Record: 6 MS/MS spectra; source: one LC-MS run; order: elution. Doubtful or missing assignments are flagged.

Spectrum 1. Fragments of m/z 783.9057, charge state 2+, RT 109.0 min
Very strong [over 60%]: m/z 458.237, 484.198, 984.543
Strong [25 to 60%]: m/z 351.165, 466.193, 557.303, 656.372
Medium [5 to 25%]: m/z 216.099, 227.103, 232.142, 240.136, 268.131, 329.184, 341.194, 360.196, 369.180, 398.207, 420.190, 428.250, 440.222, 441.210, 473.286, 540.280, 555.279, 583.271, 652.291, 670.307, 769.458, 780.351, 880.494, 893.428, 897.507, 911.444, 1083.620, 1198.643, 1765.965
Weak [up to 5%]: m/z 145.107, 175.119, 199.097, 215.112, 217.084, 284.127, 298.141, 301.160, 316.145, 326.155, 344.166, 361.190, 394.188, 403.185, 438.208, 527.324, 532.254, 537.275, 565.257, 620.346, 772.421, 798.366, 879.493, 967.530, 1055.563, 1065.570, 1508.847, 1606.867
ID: none found

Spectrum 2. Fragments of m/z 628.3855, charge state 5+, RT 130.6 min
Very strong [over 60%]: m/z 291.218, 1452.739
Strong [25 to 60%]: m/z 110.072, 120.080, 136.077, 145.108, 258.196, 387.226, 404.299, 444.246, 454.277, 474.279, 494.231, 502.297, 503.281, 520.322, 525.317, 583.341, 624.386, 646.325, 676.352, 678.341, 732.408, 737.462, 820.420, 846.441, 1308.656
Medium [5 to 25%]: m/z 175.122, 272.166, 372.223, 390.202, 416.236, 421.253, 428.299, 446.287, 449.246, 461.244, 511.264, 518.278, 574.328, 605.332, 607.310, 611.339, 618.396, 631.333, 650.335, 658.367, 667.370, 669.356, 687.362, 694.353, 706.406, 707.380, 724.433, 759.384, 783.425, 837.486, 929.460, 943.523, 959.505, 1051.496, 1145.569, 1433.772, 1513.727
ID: not identified

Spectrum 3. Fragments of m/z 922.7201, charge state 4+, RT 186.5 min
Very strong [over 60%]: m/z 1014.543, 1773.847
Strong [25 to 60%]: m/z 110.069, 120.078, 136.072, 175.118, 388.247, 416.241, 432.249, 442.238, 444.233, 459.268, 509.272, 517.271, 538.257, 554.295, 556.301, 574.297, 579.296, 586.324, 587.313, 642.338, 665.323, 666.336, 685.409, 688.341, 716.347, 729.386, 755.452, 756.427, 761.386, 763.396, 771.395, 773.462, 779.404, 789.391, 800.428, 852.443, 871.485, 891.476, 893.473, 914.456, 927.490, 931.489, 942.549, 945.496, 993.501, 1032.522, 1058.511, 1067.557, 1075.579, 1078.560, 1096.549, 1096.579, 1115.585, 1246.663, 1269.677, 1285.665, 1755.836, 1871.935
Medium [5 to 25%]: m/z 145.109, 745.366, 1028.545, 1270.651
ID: no reliable match

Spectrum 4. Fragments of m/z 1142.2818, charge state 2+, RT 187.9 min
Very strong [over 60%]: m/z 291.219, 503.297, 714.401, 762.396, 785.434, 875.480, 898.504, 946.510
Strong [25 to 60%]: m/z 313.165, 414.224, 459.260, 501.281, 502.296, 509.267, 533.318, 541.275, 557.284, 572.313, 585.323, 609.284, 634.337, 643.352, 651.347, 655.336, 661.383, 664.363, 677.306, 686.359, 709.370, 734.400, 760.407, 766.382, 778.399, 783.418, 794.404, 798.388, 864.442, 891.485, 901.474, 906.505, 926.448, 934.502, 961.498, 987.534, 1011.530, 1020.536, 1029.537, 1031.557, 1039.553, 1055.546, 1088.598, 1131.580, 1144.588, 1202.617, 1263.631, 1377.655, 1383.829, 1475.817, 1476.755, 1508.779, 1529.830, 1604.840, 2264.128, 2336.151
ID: no peptide assigned

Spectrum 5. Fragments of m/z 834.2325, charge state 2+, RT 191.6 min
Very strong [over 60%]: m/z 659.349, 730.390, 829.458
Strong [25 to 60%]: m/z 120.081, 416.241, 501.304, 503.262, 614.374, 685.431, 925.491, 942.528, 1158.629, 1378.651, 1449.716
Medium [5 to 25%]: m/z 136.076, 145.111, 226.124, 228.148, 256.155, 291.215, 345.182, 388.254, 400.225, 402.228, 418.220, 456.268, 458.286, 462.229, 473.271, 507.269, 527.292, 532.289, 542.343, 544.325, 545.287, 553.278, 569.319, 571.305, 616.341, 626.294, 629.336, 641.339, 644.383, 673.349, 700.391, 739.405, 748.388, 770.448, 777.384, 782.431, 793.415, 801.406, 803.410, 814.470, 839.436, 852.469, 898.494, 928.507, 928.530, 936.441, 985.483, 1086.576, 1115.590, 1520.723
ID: unassigned

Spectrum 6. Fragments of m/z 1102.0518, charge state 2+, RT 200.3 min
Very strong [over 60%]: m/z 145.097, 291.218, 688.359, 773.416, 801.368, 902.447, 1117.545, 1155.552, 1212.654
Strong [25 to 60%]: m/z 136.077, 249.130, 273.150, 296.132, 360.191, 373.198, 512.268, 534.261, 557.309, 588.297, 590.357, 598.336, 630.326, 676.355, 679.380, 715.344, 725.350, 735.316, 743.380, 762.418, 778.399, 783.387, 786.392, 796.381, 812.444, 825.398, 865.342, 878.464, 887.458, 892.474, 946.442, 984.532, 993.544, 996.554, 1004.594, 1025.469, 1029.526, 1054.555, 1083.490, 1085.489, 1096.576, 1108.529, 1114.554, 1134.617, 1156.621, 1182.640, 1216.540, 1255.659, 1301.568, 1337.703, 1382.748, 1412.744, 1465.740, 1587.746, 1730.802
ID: no confident match

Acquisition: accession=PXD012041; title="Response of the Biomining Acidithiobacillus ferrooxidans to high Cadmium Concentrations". Sample species: Acidithiobacillus ferrooxidans ATCC 53993. Recorded for this sample: strain: ATCC 53993; material: cells; itraq mix: control (114), adapted to 100 mM CdSO4 (115), 60 min shock in 75 mM CdSO4 (116). Proteolysis was carried out with trypsin. Acquired on TripleTOF 5600.